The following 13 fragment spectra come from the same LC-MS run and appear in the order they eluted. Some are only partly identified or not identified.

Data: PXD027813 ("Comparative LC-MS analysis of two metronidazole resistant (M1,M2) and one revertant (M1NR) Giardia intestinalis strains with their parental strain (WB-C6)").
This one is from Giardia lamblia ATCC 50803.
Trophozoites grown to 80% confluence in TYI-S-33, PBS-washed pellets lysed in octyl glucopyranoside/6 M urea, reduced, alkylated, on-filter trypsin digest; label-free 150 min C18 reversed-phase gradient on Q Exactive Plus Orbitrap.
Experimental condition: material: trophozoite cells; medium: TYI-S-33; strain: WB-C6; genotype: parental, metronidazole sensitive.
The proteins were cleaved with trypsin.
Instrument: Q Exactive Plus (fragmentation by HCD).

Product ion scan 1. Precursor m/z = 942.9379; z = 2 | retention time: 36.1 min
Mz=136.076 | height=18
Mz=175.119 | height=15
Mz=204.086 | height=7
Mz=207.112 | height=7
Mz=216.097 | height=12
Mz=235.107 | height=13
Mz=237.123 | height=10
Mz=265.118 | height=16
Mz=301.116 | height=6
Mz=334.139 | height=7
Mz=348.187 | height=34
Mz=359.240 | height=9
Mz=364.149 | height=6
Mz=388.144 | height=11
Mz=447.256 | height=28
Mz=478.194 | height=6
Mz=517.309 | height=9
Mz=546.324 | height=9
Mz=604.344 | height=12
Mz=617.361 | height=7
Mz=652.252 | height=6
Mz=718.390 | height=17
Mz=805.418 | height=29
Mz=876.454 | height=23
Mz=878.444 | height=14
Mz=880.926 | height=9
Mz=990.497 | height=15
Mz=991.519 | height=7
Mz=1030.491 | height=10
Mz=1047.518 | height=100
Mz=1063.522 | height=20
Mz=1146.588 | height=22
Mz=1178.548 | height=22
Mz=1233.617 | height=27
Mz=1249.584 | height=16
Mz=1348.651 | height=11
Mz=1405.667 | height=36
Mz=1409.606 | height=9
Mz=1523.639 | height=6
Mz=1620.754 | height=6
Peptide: YTSQGDSVGNASNSGTALR
Confidence: very strong, 99%
Taxon: Giardia intestinalis
Precursor neutral mass: 1883.861 Da
Annotation: imm. Y (136.076); y1 (175.119); internal SQ (216.097); a2 (237.123); b2 (265.118); internal QGD (301.116); b3-H2O (334.139); y3 (359.240); internal SQGD (388.144); y5 (517.309); y6 (604.344); b6 (652.252); y7 (718.390); y8 (805.418); y9 (876.454); y10 (990.497); y11-NH3 (1030.491); y11 (1047.518); y12 (1146.588); y13 (1233.617); y14 (1348.651); y15 (1405.667); y17 (1620.754)

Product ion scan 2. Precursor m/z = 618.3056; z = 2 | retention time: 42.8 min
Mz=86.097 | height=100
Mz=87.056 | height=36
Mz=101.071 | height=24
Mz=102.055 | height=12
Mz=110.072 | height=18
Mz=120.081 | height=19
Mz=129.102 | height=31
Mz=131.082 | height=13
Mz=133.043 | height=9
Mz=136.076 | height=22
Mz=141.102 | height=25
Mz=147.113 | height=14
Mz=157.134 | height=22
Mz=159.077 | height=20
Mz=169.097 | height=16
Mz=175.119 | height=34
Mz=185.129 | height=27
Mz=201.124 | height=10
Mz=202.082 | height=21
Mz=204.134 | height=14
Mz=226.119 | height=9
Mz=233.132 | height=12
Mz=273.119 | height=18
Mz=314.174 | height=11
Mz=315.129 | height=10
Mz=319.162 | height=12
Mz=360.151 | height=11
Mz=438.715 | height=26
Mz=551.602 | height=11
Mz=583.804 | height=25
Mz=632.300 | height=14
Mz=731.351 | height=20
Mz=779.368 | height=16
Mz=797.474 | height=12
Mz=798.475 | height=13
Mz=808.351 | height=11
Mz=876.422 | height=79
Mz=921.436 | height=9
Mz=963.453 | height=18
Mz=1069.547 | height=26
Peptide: IAELEEQMGSK at M+1
Confidence: moderate, 70%
Precursor neutral mass: 1234.597 Da (M+1 peak)
Annotation: imm. L/I (86.097); imm. Q (101.071); imm. E (102.055); y1-H2O (129.102); y1 (147.113); a2 (157.134); b2 (185.129); b3 (314.174); y7 (808.351); y8 (921.436)

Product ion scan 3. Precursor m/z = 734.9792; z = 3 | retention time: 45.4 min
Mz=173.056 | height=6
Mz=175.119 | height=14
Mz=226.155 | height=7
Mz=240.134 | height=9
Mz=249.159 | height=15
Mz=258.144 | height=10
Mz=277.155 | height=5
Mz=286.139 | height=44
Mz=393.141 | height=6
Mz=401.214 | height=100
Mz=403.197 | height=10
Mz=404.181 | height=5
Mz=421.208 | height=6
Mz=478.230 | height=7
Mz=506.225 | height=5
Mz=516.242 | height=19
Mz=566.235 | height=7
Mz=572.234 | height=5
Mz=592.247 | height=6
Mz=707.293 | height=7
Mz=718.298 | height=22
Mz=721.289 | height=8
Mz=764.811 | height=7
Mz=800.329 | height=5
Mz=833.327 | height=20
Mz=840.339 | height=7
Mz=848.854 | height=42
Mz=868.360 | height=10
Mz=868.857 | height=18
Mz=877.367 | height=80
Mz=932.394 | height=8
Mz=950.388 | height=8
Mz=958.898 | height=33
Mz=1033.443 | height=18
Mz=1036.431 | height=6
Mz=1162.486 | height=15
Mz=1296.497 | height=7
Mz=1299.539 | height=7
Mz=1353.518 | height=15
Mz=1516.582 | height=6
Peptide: GDLYGPADNHETVDSDDPER at M+1
Confidence: very strong, 99%
Taxon: Giardia intestinalis
Precursor neutral mass: 2201.916 Da (M+1 peak)
Annotation: b2 (173.056); y1 (175.119); internal LY-CO (249.159); a3 (258.144); internal LY (277.155); b3 (286.139); y3 (401.214); a5 (478.230); b5 (506.225); y4 (516.242); y12²⁺ (707.293); y6 (718.298); y13²⁺ (764.811); y14²⁺ (800.329); y7 (833.327); y15-NH3²⁺ (840.339); y15²⁺ (848.854); y16-H2O²⁺ (868.360); y16-NH3²⁺ (868.857); y16²⁺ (877.367); y8 (932.394); y17-NH3²⁺ (950.388); y17²⁺ (958.898); y9 (1033.443); y10 (1162.486); y11 (1299.539)

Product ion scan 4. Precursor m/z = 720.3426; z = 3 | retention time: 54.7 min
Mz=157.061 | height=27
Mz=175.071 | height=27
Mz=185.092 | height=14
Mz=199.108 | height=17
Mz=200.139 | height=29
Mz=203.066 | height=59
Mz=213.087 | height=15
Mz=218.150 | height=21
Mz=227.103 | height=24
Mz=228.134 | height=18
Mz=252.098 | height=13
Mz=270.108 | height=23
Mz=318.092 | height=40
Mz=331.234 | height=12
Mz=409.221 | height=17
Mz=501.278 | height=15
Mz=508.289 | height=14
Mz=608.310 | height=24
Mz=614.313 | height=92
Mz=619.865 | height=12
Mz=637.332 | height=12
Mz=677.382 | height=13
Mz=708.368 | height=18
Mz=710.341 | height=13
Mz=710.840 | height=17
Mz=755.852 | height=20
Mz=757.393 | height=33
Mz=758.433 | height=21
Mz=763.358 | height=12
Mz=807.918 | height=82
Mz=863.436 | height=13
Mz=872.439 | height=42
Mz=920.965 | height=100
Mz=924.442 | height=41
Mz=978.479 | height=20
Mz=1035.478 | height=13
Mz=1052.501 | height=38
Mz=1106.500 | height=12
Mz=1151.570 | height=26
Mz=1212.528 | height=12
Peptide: SDDPETC[Carbamidomethyl]DRPGAVGLQEIAK at M+1
Confidence: very strong, 99%
Taxon: Giardia intestinalis
Precursor neutral mass: 2158.006 Da (M+1 peak)
Annotation: a2 (175.071); internal DP-CO (185.092); internal PE-CO (199.108); y2-H2O (200.139); b2 (203.066); internal DP (213.087); y2 (218.150); internal PE (227.103); internal GAV (228.134); b3 (318.092); y3 (331.234); y17³⁺ (614.313); y12²⁺ (619.865); y13²⁺ (677.382); y14²⁺ (757.393); y15²⁺ (807.918); y16-H2O²⁺ (863.436); y16²⁺ (872.439); y17²⁺ (920.965); y18²⁺ (978.479)

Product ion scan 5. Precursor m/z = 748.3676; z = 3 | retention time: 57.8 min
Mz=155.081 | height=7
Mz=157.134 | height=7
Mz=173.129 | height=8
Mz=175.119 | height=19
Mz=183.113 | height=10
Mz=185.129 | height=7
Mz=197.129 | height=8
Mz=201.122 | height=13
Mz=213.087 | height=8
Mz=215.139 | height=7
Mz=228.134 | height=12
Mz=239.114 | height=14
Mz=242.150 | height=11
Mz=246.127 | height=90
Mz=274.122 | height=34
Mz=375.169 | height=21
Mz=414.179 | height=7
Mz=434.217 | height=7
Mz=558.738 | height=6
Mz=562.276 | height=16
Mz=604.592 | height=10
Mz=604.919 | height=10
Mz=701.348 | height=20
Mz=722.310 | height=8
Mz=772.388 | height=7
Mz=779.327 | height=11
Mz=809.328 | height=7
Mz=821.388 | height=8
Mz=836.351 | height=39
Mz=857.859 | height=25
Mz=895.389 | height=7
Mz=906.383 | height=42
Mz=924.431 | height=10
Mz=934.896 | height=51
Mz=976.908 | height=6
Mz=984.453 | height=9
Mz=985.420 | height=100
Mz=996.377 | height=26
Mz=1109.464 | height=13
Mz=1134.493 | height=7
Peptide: LGALSGHEVDGTAFNAPPGSTDK at M+2
Confidence: weak, 60%
Precursor neutral mass: 2242.081 Da (M+2 peak)
Annotation: b3 (242.150); y7 (701.348); y8 (772.388)

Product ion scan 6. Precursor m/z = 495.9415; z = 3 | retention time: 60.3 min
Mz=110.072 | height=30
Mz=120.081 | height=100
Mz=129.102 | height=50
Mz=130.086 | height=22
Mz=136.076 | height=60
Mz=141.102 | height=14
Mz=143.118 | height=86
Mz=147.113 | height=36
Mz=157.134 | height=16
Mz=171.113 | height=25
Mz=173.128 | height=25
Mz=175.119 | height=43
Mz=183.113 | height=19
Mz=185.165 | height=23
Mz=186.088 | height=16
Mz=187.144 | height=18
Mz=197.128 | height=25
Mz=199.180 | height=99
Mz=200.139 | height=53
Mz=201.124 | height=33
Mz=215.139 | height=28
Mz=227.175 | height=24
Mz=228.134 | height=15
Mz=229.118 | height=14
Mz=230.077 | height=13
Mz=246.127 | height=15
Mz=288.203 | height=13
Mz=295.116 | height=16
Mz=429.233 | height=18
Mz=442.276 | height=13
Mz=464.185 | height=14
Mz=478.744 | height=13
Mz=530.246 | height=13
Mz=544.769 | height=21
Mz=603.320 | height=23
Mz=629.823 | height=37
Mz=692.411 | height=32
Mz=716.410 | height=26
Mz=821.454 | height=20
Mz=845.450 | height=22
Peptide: LLGLDQELNDAKR at M+1
Confidence: very strong, 99%
Taxon: Giardia intestinalis
Precursor neutral mass: 1484.803 Da (M+1 peak)
Annotation: y1 (175.119); a2 (199.180); b2 (227.175); y8-NH3²⁺ (478.744); y9²⁺ (544.769); y5 (603.320); y11²⁺ (629.823); y6 (716.410); y7 (845.450)

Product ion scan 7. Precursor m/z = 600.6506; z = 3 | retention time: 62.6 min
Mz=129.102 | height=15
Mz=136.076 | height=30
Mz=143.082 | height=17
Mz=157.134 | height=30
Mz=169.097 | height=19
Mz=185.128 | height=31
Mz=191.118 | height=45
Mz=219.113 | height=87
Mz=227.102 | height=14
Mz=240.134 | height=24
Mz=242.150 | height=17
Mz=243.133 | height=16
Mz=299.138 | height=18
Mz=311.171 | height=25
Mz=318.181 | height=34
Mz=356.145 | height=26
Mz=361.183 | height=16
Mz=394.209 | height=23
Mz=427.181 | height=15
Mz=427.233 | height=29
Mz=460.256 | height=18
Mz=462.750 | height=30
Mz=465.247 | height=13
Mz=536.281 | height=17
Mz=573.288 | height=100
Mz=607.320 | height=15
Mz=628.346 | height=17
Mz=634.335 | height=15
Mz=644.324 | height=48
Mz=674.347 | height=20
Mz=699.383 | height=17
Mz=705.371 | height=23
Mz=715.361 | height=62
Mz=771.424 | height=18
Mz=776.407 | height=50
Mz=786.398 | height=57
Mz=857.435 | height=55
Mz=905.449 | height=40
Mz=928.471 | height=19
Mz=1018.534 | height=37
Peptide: FAVAAPAAATAAAAAPEEAK at M+1
Confidence: very strong, 99%
Taxon: Giardia intestinalis
Precursor neutral mass: 1798.930 Da (M+1 peak)
Annotation: y1-H2O (129.102); internal AA (143.082); internal AP (169.097); a2 (191.118); b2 (219.113); internal PE (227.102); internal AAP (240.134); internal AVA (242.150); internal AAPA (311.171); b3 (318.181); internal PEE (356.145); internal APEE (427.181); b5 (460.256); y5 (573.288); b7 (628.346); y6 (644.324); b8 (699.383); y7 (715.361); y8 (786.398); y9 (857.435); y10 (928.471)

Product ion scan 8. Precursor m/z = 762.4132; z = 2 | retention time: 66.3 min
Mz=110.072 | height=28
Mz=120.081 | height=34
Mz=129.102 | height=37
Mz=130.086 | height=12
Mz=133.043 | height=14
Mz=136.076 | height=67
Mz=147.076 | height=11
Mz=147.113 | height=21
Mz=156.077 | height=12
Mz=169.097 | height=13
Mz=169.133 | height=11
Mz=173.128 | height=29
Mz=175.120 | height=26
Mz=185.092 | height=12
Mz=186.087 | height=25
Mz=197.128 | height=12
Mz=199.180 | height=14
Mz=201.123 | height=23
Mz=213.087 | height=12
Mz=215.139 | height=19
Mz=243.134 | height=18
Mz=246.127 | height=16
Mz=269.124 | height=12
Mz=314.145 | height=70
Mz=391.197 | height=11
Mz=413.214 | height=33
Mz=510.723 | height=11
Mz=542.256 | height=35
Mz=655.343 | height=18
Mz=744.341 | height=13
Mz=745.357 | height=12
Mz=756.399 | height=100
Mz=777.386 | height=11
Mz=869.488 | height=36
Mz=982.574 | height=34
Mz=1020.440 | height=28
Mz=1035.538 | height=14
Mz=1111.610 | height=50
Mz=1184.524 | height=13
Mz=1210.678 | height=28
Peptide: [Carbamidomethyl]-AGQVEIIPNELGAR
Confidence: moderate, 75%
Precursor neutral mass: 1522.812 Da
Annotation: y1 (175.120); b2 (186.087); internal EI-CO (215.139); internal EI (243.134); b3 (314.145); b4 (413.214); b5 (542.256); b6 (655.343); y7 (756.399); y8 (869.488); y9 (982.574); y10 (1111.610); y11 (1210.678)

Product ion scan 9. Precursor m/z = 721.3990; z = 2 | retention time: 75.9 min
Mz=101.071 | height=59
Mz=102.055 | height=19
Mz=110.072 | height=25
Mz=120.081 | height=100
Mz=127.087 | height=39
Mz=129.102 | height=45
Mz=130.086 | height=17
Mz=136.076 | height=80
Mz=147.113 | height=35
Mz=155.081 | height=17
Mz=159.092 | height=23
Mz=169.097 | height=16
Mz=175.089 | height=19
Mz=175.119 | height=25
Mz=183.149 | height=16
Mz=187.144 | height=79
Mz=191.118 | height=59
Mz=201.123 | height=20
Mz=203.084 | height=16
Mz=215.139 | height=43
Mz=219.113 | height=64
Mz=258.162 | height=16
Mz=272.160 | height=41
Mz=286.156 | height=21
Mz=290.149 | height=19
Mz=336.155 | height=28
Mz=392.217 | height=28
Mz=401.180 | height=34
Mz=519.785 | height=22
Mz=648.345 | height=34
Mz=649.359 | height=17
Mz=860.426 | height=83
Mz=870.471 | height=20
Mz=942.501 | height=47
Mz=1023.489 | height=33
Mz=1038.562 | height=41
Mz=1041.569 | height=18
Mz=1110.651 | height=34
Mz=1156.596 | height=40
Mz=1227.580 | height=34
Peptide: AMQPLVQLDLGQK at M+1
Confidence: weak, 60%
Other candidates: TRSAQNRGAKPQK [very weak, 5%]
Precursor neutral mass: 1440.783 Da (M+1 peak)
Annotation (best match): imm. Q (101.071); y1-H2O (129.102); y1-NH3 (130.086); y1 (147.113); a2 (175.089); b2 (203.084); y7-H2O²⁺ (392.217); y10 (1110.651)

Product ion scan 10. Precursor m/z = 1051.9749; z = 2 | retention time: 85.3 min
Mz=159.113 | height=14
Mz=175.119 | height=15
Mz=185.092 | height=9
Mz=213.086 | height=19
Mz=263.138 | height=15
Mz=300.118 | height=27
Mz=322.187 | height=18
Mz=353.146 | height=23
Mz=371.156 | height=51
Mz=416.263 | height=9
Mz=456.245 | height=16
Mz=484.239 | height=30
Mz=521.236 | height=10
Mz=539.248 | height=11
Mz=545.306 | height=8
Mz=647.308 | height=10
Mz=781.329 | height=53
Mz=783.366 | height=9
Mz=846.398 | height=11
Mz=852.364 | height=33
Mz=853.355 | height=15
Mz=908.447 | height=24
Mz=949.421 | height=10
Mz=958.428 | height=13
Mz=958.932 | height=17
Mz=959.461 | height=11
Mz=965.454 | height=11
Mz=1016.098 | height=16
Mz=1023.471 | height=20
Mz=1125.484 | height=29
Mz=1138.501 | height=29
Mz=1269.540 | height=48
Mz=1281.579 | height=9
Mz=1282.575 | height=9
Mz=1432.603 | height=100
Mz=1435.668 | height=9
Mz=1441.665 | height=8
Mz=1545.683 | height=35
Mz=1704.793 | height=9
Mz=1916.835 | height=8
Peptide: SVPDSAIYMDDSFEEIQR at M+1
Confidence: very strong, 99%
Taxon: Giardia intestinalis
Precursor neutral mass: 2101.935 Da (M+1 peak)
Annotation: a2 (159.113); y1 (175.119); internal PD-CO (185.092); internal PD (213.086); internal PDS (300.118); internal PDSA (371.156); y3 (416.263); internal PDSAI (484.239); b6-H2O (539.248); y4 (545.306); internal PDSAIY (647.308); y7 (908.447); y16-H2O²⁺ (949.421); y16²⁺ (958.428); y16²⁺ iso1 (958.932); y8 (1023.471); y9 (1138.501); y10 (1269.540); y11 (1432.603); y12 (1545.683)

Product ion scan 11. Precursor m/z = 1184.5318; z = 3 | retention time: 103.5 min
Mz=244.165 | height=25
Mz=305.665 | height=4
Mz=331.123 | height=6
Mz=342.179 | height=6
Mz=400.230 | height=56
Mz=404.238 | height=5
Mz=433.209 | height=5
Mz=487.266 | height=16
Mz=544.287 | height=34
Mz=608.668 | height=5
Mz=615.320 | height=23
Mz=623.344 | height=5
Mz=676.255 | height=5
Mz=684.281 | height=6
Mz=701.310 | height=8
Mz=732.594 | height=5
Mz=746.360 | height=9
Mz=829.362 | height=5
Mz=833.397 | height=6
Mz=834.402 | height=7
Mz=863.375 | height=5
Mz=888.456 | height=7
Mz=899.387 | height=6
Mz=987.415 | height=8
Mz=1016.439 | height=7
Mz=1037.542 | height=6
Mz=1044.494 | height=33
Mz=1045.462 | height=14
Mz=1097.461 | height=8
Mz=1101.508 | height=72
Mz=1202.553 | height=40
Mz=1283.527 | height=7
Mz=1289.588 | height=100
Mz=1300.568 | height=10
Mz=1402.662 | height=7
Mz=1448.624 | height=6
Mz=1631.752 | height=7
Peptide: DAGSPNSNSNAVDAFINNMNNISTGPNSMAGSPQR at M+2
Confidence: strong, 85%
Taxon: Giardia intestinalis
Precursor neutral mass: 3550.574 Da (M+2 peak)
Annotation: b4 (331.123); internal INN (342.179); y3 (400.230); internal VDAF (433.209); y4 (487.266); y5 (544.287); y6 (615.320); y7 (746.360); y8 (833.397); y8 iso1 (834.402); y10 (1044.494); b12-NH3 (1097.461); y11 (1101.508); y12 (1202.553); b14-NH3 (1283.527); y13 (1289.588); y14 (1402.662)

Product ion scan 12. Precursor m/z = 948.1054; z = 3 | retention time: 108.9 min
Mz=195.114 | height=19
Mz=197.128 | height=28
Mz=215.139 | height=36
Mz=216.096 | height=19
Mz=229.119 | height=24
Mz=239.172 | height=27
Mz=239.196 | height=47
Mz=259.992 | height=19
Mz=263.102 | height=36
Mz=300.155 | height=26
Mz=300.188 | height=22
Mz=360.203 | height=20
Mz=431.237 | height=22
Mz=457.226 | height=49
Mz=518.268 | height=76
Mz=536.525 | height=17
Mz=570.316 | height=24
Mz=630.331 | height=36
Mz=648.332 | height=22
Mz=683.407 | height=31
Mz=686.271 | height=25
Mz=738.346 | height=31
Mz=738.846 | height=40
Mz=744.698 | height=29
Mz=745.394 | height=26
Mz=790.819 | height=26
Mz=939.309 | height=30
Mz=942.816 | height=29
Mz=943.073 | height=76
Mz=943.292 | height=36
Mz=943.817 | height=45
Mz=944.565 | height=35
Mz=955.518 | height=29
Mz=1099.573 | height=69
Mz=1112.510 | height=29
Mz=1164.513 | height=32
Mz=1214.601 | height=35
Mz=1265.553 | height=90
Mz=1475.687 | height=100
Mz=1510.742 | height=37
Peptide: DFFESQLEGLEAPITSC[Carbamidomethyl]GDNLSAGQR at M+1
Confidence: strong, 90%
Taxon: Giardia intestinalis
Precursor neutral mass: 2841.294 Da (M+1 peak)
Annotation: internal SAG (216.096); b2 (263.102); internal LEG (300.155); y3 (360.203); y4 (431.237); y5 (518.268); y14²⁺ (738.346); y14²⁺ iso1 (738.846); y7 (745.394); y11 (1164.513); y12 (1265.553); y14 (1475.687)

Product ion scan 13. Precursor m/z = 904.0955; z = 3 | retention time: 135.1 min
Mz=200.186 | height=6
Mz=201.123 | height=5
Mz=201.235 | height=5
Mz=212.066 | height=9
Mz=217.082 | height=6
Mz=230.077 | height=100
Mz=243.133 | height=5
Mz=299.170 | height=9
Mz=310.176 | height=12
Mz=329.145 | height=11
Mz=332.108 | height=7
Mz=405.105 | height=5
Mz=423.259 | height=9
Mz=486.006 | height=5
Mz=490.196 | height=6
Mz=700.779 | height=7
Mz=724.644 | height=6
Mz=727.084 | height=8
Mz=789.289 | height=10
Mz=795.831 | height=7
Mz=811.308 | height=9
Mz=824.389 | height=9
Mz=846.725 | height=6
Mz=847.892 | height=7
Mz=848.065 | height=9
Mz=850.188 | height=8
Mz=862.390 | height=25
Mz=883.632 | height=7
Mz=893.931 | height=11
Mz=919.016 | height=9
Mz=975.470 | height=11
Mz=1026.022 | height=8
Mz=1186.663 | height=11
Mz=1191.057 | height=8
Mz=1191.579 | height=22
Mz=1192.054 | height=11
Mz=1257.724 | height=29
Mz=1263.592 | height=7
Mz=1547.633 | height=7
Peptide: DNVSEDFC[Carbamidomethyl]DELQATIEHALVLYK at M+1
Confidence: strong, 90%
Taxon: Giardia intestinalis
Precursor neutral mass: 2709.265 Da (M+1 peak)
Annotation: b2-H2O (212.066); internal SE (217.082); b2 (230.077); internal EL (243.133); y2 (310.176); b3 (329.145); internal SED (332.108); internal C[Carbamidomethyl]DE (405.105); y3 (423.259); y20²⁺ (1191.057); y11 (1257.724)